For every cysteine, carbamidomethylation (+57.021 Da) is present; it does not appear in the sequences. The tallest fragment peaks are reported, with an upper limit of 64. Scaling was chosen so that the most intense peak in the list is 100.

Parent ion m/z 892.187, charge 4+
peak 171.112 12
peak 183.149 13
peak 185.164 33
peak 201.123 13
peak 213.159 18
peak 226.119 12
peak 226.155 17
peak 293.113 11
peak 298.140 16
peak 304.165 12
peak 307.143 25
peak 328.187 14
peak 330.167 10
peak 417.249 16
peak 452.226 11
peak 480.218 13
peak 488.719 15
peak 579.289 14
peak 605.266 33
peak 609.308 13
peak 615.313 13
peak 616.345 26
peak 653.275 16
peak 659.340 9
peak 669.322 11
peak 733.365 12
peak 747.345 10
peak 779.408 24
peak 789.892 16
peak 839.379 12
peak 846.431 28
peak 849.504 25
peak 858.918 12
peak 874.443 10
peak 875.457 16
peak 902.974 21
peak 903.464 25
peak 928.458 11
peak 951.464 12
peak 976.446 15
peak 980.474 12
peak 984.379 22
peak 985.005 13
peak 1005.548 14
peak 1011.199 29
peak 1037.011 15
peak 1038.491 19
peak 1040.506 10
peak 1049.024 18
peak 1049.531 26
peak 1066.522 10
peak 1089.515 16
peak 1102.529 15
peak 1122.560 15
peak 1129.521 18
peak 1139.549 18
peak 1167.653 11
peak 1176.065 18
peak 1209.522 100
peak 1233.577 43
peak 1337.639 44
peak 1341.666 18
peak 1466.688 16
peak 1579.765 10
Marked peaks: 171.112 [b_2], 307.143 [y_2], 452.226 [a_5], 480.218 [b_5], 488.719 [b_9(2+)], 579.289 [b_6], 605.266 [y_10(2+)], 609.308 [b_11(2+)], 653.275 [y_5], 789.892 [b_14(2+)], 839.379 [b_8], 846.431 [b_15(2+)], 902.974 [b_16(2+)], 984.379 [y_8], 1040.506 [b_18-17(2+)], 1049.024 [b_18(2+)], 1049.531 [b_18(2+) isotope], 1089.515 [b_10], 1122.560 [b_19(2+)], 1209.522 [y_10]
Proposed peptide: GLDGHVMEHLKVFDIIYEFIPKSEDSCVCK
Conf.: very high, 99%
Chemical formula: C159H245N39O48S3 | Calculated monoisotopic mass: 3564.7091 Da | Bond coverage: 16 of 29 | Observed mass: 3564.719 Da | Order not shown by the fragments: G1-L2, D3-H5, M7-E8, V12-D14, Y17-E18, P21-K22, S23-D25, S26-V28, C29-K30

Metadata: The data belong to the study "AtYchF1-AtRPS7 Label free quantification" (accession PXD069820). The analysed material came from Arabidopsis thaliana. Sample conditions: material: whole seedlings; time: 11 days old. For digestion, trypsin was used. Mass spectrometer Orbitrap Fusion Lumos, fragmentation HCD.